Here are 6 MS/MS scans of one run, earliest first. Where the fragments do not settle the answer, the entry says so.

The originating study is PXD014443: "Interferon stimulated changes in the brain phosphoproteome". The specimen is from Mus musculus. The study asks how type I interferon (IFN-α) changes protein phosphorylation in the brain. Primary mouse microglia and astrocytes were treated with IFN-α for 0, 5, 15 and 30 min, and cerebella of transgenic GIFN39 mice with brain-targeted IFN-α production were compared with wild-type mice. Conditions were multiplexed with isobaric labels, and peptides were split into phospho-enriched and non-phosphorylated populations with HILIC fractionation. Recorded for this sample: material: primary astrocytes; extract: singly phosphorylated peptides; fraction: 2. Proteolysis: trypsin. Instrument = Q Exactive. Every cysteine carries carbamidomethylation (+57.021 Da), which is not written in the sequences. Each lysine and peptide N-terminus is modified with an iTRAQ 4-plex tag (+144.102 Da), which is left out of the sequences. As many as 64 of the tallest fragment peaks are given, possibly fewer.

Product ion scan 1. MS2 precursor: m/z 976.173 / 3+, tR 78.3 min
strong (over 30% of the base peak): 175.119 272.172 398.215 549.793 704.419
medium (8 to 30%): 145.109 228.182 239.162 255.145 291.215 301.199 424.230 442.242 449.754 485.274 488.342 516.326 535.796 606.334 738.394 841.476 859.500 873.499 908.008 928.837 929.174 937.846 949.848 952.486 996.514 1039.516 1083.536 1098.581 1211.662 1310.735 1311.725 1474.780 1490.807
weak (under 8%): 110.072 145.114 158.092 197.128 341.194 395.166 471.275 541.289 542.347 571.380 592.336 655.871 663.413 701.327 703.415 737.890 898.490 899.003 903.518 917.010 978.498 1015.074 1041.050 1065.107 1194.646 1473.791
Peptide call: AKTDHGAEIVYKSPVVSGDTS[+79.9663]PR
P(correct): 0.98
Peaks accounted for: 272.172 (y2), 549.793 (b8++), 704.419 (b4), 175.119 (y1), 145.109 (intact tag), 908.008 (b13-H2O++), 873.499 (b12++), 1098.581 (b8), 442.242 (y4-H3PO4), 606.334 (b9++), 485.274 (b7++), 996.514 (y10-H3PO4), 1211.662 (b9), 255.145 (y2-NH3), 1310.735 (b10), 841.476 (b5), 449.754 (b6++), 1083.536 (y11-H3PO4), 488.342 (b2), 655.871 (b10++), 1015.074 (b15++), 917.010 (b13++), 1473.791 (b11), 571.380 (b3-H2O), 110.072 (imm H), 701.327 (y7-H3PO4), 341.194 (y3-H3PO4), 158.092 (y1-NH3), 395.166 (internal HGAE), 898.490 (b6), 197.128 (internal PV), 1194.646 (b9-NH3)

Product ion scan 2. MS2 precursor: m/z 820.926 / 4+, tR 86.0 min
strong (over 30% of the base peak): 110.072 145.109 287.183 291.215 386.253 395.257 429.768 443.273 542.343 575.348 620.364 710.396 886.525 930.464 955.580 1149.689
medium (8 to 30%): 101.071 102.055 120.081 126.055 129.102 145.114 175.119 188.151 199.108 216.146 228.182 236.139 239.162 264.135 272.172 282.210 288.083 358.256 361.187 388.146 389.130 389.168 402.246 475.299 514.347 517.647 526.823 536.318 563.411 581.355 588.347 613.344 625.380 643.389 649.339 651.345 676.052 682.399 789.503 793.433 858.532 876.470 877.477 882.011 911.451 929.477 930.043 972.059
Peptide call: AAVGVTGNDITT[+79.9663]PPNKEPPPS[+79.9663]PEKK
P(correct): 0.80
Also possible: AAVGVTGNDIT[+79.9663]TPPNKEPPPS[+79.9663]PEKK, 0.20
Peaks accounted for (first sequence): 395.257 (y4++), 443.273 (b4), 386.253 (b3), 542.343 (b5), 575.348 (y8-H3PO4++), 1149.689 (y8-H3PO4), 710.396 (internal PPNKE), 287.183 (b2), 291.215 (y1), 429.768 (y5-H3PO4++), 145.109 (intact tag), 955.580 (y6-H3PO4), 858.532 (y5-H3PO4), 358.256 (a3), 789.503 (y4), 526.823 (y7-H3PO4++), 930.043 (y13-H3PO4++), 563.411 (y2), 102.055 (imm E), 282.210 (y2++), 216.146 (b1), 402.246 (internal KE), 643.389 (b6), 613.344 (internal PNKE), 929.477 (b9), 682.399 (b7-H2O), 581.355 (internal PPNK), 514.347 (a5), 388.146 (internal TGND), 188.151 (a1), 625.380 (b6-H2O)

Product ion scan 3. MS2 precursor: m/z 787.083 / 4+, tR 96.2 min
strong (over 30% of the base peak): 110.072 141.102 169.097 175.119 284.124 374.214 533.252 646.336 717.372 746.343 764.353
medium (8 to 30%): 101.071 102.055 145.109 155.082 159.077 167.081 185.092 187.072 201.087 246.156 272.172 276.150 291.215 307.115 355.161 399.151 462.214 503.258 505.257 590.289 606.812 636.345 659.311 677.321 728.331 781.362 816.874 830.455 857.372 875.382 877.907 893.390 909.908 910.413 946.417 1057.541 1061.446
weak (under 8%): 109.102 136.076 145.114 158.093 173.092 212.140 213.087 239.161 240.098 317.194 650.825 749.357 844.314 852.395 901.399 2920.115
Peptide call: MEGAIAISSAHSM[+15.9949]DAADPADAES[+79.9663]SSEGAAR
P(correct): 0.60
Also possible: MEGAIAISSAHSM[+15.9949]DAADPADAESS[+79.9663]SEGAAR, 0.40
Peaks accounted for (first sequence): 284.124 (internal ADP), 533.252 (b4), 374.214 (y4), 717.372 (b6), 646.336 (b5), 110.072 (imm H), 175.119 (y1), 746.343 (y8-H3PO4), 169.097 (internal PA), 141.102 (internal PA-CO), 910.413 (b17++ 13C), 187.072 (internal EG), 781.362 (b14++), 830.455 (b7), 145.109 (intact tag), 505.257 (a4), 102.055 (imm E), 909.908 (b17++), 246.156 (y2), 159.077 (internal SA), 659.311 (y7-H2O), 590.289 (y6), 875.382 (y9-H3PO4), 677.321 (y7), 503.258 (y5), 816.874 (b15++), 946.417 (y10-H3PO4), 1061.446 (y11-H3PO4), 355.161 (internal AADP), 185.092 (internal DP-CO), 462.214 (b3), 399.151 (internal DPAD), 276.150 (b1), 1057.541 (b10-H2O), 201.087 (internal AE), 606.812 (b11++), 213.087 (internal DP), 844.314 (y8), 317.194 (y3), 852.395 (b16++), 158.093 (y1-NH3), 173.092 (internal AE-CO)

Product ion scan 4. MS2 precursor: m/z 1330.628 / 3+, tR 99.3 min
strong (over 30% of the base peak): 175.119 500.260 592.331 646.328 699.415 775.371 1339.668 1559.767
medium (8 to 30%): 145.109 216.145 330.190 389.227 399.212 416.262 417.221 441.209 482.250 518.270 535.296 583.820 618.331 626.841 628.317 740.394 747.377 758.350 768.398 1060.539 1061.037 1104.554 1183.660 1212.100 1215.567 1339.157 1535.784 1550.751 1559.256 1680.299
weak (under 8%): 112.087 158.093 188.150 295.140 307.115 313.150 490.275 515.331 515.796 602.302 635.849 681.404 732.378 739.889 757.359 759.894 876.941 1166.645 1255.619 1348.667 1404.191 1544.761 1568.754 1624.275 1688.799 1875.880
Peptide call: ANSTQEPSQQPASSGASPLSASEGPES[+79.9663]PGSSRPSVAGLR
P(correct): 0.90
Peaks accounted for: 592.331 (y12++), 775.371 (b6), 175.119 (y1), 699.415 (y7), 1339.668 (y29-H3PO4++ 13C), 646.328 (b5), 500.260 (b4-H2O), 768.398 (y16-H3PO4++), 628.317 (b5-H2O), 399.212 (b3-H2O), 417.221 (b3), 330.190 (b2), 1061.037 (y22-H3PO4++ 13C), 518.270 (b4), 626.841 (y13-H3PO4++), 535.296 (y11-NH3++), 216.145 (b1), 1183.660 (y12), 1339.157 (y29-H3PO4++), 145.109 (intact tag), 618.331 (a5), 1559.256 (y33-H3PO4++), 747.377 (a6), 1060.539 (y22-H3PO4++), 441.209 (internal PSQQ), 758.350 (b6-NH3), 416.262 (y4), 583.820 (y12-NH3++), 389.227 (a3), 1215.567 (b10), 1535.784 (y16-H3PO4), 757.359 (b6-H2O), 515.331 (y5), 112.087 (imm R-NH3), 313.150 (internal PSQ), 188.150 (a1), 295.140 (internal PSQ-H2O), 739.889 (y15-H3PO4++), 681.404 (y7-H2O), 490.275 (a4), 158.093 (y1-NH3)

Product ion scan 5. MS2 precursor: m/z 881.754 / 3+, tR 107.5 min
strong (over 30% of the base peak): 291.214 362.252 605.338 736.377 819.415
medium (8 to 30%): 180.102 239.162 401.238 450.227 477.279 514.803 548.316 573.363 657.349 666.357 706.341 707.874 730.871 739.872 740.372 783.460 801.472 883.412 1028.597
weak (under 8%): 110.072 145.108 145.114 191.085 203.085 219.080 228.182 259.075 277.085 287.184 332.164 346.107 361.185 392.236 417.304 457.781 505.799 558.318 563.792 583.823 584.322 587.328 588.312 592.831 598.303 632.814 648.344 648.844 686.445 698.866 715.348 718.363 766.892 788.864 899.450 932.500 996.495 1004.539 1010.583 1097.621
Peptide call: KSS[+79.9663]LDLNSSEM[+15.9949]AIM[+15.9949]MGADAK
P(correct): 0.65
Also possible: KS[+79.9663]SLDLNSSEM[+15.9949]AIM[+15.9949]MGADAK, 0.30
Peaks accounted for (first sequence): 362.252 (y2), 605.338 (y5), 819.415 (y7-CH4SO), 291.214 (y1), 736.377 (y6), 477.279 (y3), 401.238 (b5-H3PO4++), 514.803 (b7-H3PO4++), 883.412 (y7), 801.472 (b5-H3PO4), 548.316 (y4), 450.227 (b5++), 666.357 (b10-H3PO4++), 706.341 (b10-H2O++), 740.372 (b11-H3PO4++ 13C), 739.872 (b11-H3PO4++), 573.363 (b3-H3PO4), 1028.597 (b7-H3PO4), 563.792 (b7++), 686.445 (b4-H3PO4), 332.164 (internal M[+15.9949]AI), 277.085 (internal EM[+15.9949]), 932.500 (y8-CH4SO), 788.864 (b11++), 145.108 (intact tag), 558.318 (b8-H3PO4++), 598.303 (b8-H2O++), 219.080 (internal M[+15.9949]A), 191.085 (internal M[+15.9949]A-CO), 417.304 (b1), 588.312 (y5-NH3), 457.781 (b6-H3PO4++), 715.348 (b10++), 996.495 (y8), 287.184 (b3-H3PO4++), 587.328 (y5-H2O), 899.450 (b5), 259.075 (internal EM[+15.9949]-H2O), 718.363 (y6-H2O)

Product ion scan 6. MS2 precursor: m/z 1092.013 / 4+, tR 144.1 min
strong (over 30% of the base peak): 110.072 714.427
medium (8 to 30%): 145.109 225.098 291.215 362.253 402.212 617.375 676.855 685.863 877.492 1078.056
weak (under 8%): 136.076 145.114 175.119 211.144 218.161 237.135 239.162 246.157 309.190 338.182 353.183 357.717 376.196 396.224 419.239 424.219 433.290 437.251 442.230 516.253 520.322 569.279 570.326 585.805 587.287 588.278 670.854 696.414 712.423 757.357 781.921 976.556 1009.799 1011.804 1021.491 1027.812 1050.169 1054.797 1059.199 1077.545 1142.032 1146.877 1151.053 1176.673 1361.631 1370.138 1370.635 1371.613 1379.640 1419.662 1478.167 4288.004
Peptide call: TSS[+79.9663]NASTISGRLS[+79.9663]PIMTEQDDLGDGDVHSLVYPPSAAK
P(correct): 0.25
Also possible: TS[+79.9663]SNASTISGRLS[+79.9663]PIMTEQDDLGDGDVHSLVYPPSAAK, 0.20; TSS[+79.9663]NAS[+79.9663]TISGRLSPIMTEQDDLGDGDVHSLVYPPSAAK, 0.10; TS[+79.9663]SNAS[+79.9663]TISGRLSPIMTEQDDLGDGDVHSLVYPPSAAK, 0.05
Peaks accounted for (first sequence): 714.427 (y6), 110.072 (imm H), 877.492 (y7), 617.375 (y5), 291.215 (y1), 362.253 (y2), 145.109 (intact tag), 225.098 (internal HS), 402.212 (b3-H3PO4), 246.157 (b1), 516.253 (b4-H3PO4), 520.322 (y4), 237.135 (internal VH), 433.290 (y3), 696.414 (y6-H2O), 437.251 (internal VHSL), 976.556 (y8), 357.717 (y6++), 136.076 (imm Y), 211.144 (internal PI), 424.219 (internal PPSAA), 218.161 (a1), 353.183 (internal PPSA), 338.182 (internal HSL), 1176.673 (y10), 587.287 (b5-H3PO4), 1142.032 (b20-H3PO4++), 309.190 (y5++)